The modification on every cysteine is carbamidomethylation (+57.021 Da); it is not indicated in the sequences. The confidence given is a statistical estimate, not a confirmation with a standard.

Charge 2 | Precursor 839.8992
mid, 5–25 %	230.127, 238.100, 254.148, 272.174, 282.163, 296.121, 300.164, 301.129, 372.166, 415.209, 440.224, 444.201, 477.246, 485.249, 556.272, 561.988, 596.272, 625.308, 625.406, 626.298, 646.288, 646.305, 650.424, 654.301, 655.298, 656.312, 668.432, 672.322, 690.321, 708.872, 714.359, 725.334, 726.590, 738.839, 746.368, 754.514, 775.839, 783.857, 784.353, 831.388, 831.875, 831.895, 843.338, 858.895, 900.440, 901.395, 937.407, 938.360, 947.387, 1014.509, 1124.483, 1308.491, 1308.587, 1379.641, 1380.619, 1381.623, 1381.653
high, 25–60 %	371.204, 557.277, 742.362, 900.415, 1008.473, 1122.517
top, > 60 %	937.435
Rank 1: LWAWNAPSEFCLGK - 90%
Mods: only the fixed ones
Calculated mass: 1677.7973 Da
Matched intensity: 55%
Specificity: one end was not made by the enzyme
Annotation: y4 at 477.246; y8 at 937.435; y9 at 1008.473; y10 at 1122.517; y11 at 1308.587; y12 at 1379.641; y12(2+) at 690.321; b2 at 300.164; b3 at 371.204; b4 at 557.277; b6 at 742.362; y11-NH3(2+) at 646.288; b2-H2O at 282.163; b5-NH3 at 654.301; b6-NH3 at 725.334; a2 at 272.174; p-NH3(2+) at 831.388; internal-WN at 301.129; internal-AWN at 372.166; internal-WAW at 444.201; p-NH3(2+) 13C at 831.895

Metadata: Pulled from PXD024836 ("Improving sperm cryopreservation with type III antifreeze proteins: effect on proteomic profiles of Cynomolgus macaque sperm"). Sample details: organism: Macaca fascicularis; material: sperm. Digestion enzyme: trypsin. Which instrument? timsTOF Pro.